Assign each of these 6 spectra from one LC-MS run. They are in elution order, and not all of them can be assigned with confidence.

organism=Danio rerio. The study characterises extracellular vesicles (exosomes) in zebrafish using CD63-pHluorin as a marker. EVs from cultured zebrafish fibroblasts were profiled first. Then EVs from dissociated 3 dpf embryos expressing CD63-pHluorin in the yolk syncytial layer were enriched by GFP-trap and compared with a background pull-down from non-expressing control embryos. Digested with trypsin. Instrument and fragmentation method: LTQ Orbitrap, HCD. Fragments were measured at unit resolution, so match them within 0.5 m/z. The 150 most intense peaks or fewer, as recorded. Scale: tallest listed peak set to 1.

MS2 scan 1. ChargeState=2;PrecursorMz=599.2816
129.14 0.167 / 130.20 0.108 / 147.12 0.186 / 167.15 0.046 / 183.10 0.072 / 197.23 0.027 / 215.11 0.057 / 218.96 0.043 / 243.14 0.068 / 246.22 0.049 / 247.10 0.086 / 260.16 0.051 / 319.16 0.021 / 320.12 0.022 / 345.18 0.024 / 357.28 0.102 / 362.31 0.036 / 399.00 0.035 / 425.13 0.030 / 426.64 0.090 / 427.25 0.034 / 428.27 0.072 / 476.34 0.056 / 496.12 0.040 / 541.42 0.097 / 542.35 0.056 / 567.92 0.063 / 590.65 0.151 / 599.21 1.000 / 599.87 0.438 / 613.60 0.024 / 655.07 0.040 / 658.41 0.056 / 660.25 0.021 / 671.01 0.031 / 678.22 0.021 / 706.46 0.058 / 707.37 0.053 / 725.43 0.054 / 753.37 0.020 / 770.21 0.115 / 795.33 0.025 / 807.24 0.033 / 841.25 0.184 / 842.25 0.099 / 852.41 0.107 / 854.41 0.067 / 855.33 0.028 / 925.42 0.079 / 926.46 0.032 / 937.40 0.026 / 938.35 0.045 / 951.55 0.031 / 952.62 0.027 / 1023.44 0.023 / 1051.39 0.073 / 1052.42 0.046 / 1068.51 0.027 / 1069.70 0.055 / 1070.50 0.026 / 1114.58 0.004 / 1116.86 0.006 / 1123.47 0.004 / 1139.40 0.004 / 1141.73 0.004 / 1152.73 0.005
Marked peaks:
y1 +K	147.12
y2 +L	260.16
y3 +P	357.28
y4 +A	428.27
y6 +DD	658.41
y7 +H(+57.02)	852.41
y7^2+	426.64
y8 +V	951.55
y8^2+	476.34
b2 +DM	247.10
b6	770.21
b7 +A	841.25
b8 +P	938.35
b9 +L	1051.39
y1-H2O	129.14
a2	218.96
a9	1023.44
prec-H2O^2+	590.65
b7 iso1	842.25
b9 iso1	1052.42
Suggested sequence: DMVH(+57.02)DDAPLK 0.70 / another sequence or form 0.30

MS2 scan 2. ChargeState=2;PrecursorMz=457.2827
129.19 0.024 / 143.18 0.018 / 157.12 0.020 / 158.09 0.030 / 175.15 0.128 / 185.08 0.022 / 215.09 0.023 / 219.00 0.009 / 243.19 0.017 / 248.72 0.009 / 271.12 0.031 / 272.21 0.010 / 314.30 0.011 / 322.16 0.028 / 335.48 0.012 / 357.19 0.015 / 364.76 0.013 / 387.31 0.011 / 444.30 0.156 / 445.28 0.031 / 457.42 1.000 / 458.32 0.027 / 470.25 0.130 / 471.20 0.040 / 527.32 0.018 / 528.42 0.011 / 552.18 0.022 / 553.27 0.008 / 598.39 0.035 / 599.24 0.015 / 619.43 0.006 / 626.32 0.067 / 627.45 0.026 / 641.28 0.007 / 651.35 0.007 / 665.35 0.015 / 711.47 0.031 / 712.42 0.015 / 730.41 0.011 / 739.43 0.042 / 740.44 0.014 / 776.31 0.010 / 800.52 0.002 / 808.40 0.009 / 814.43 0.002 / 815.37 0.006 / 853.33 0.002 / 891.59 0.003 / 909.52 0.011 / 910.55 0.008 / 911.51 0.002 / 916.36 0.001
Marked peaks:
y1 +R	175.15
y3 +RI	444.30
b1 +(+42.01)-D	158.09
b3 +AK	357.19
b4 +L	470.25
b5 +R	626.32
b6 +I	739.43
y1-H2O	157.12
y2-NH3	271.12
a5	598.39
a6	711.47
y3 iso1	445.28
b4 iso1	471.20
b5 iso1	627.45
b6 iso1	740.44
Suggested sequence: (+42.01)-DAKLRIR 0.40 / QVLERLR 0.10 / LENLLRR 0.10 / another sequence or form 0.40
The evidence is split between these peptides.

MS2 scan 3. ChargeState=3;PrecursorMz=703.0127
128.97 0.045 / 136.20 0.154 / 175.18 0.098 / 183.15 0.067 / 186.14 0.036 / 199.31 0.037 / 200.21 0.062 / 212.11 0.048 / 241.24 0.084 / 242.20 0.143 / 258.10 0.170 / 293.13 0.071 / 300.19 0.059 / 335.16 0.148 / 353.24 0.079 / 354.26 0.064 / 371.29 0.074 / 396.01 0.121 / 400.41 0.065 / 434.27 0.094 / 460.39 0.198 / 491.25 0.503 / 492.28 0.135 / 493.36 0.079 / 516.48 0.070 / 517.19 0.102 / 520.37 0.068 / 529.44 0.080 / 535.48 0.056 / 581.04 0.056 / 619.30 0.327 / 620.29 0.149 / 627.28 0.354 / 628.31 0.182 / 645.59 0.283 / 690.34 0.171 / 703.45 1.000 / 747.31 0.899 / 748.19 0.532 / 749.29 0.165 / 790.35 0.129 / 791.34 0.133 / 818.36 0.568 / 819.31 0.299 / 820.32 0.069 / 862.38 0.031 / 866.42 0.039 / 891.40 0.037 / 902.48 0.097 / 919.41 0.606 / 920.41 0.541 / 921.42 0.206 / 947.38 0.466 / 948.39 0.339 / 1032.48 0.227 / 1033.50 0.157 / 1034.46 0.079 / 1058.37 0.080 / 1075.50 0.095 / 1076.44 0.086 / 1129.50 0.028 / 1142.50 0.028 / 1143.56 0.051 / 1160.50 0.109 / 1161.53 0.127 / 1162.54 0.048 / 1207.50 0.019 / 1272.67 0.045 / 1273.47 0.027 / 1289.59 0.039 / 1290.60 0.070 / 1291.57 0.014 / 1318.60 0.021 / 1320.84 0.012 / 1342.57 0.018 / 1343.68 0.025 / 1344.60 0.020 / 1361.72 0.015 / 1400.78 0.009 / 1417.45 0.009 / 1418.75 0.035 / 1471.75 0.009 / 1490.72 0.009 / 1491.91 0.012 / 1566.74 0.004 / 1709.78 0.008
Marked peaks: no ion series assigned
Suggested sequence: not identified

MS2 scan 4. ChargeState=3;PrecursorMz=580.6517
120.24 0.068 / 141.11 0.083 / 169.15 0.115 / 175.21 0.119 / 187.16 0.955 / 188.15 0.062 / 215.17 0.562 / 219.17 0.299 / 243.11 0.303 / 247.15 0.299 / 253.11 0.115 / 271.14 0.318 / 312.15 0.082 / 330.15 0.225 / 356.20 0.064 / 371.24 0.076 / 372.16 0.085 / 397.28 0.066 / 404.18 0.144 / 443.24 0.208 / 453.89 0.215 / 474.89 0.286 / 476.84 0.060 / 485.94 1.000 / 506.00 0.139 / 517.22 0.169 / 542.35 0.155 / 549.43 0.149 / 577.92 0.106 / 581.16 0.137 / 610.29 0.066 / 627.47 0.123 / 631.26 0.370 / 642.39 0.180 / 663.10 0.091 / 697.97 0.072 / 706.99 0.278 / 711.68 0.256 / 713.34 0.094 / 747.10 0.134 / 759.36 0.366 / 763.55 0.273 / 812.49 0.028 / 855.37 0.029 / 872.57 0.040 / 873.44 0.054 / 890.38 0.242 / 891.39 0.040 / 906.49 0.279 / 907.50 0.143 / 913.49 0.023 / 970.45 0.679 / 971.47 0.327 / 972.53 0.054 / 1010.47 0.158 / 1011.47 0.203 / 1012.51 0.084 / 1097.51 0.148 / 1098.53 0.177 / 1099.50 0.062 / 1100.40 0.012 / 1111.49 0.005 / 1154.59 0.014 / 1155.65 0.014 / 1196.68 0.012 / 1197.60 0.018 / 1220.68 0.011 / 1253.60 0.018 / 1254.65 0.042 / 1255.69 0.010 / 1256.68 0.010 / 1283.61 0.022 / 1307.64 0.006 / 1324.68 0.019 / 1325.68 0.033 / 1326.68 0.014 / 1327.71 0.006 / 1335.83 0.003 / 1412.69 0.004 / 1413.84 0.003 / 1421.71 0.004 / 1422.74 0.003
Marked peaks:
y1 +R	175.21
y8	873.44
y9 +P	970.45
y9^2+	485.94
y10^2+ +I	542.35
y11 +A	1154.59
y11^2+	577.92
y12 +E	1283.61
y12^2+	642.39
y13 +E	1412.69
y13^2+	706.99
y14^2+ +I	763.55
b2 +TI	215.17
y8-H2O	855.37
y9-H2O^2+	476.84
y13-H2O^2+	697.97
a2	187.16
y9 iso1	971.47
y13 iso1	1413.84
Suggested sequence: TIIEEAIPM(+15.99)ATGPKPR 0.60 / TIIEEAIPMATGPKP(+15.99)R 0.10 / another sequence or form 0.30
Localization is not certain.

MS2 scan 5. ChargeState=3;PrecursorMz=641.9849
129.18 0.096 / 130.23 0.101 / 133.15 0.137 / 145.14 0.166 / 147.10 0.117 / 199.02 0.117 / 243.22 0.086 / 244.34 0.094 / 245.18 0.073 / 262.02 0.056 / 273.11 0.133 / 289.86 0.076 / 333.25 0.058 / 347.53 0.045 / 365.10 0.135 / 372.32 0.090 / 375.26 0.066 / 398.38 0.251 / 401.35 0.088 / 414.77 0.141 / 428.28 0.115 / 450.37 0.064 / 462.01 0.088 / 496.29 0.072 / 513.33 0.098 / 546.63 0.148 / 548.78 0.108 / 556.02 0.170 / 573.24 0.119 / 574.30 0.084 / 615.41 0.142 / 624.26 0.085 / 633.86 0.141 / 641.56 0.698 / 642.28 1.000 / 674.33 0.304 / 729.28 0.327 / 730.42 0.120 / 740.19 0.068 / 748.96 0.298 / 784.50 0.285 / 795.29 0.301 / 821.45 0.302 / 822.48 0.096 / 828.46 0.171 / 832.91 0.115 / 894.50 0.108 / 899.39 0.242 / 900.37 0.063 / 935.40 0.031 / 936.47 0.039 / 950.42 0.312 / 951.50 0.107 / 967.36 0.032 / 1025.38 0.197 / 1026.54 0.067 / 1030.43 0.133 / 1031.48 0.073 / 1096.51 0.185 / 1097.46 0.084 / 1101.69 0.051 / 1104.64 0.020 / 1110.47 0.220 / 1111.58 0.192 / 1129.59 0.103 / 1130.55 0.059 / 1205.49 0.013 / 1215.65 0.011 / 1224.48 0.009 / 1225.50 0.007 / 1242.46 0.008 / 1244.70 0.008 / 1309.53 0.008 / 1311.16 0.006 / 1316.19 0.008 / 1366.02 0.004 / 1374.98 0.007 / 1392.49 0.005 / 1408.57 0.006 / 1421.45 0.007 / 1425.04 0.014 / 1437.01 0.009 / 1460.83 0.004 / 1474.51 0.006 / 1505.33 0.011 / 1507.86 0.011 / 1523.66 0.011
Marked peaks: no ion series assigned
Suggested sequence: none found

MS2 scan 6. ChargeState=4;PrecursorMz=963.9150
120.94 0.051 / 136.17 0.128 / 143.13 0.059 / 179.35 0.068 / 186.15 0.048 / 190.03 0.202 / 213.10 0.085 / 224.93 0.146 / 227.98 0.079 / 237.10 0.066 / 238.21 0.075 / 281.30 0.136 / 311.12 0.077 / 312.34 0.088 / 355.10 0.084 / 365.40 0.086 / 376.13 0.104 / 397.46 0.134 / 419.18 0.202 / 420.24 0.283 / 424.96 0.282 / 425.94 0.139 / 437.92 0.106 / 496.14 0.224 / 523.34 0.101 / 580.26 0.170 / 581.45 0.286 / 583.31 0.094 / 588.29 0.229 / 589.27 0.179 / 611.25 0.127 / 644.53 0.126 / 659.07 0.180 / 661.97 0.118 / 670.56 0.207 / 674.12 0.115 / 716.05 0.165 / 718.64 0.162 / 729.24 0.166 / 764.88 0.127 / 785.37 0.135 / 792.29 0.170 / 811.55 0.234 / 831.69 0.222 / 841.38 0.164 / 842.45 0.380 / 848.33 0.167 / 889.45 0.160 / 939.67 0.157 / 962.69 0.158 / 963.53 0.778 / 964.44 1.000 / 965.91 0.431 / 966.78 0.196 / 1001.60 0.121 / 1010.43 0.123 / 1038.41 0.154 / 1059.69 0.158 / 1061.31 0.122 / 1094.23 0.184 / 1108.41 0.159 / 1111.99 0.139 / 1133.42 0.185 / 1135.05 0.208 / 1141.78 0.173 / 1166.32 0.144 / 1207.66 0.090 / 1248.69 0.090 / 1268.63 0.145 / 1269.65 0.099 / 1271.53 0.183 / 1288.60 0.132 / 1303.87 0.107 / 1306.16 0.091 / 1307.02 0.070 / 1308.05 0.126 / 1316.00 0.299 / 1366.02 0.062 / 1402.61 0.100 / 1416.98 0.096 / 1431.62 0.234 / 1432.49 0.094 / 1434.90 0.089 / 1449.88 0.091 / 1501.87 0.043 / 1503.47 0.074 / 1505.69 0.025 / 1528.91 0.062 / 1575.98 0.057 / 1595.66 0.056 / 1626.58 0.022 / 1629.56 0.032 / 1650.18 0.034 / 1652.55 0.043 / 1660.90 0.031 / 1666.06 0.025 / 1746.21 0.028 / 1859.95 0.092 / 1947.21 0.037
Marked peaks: no ion series assigned
Suggested sequence: unidentified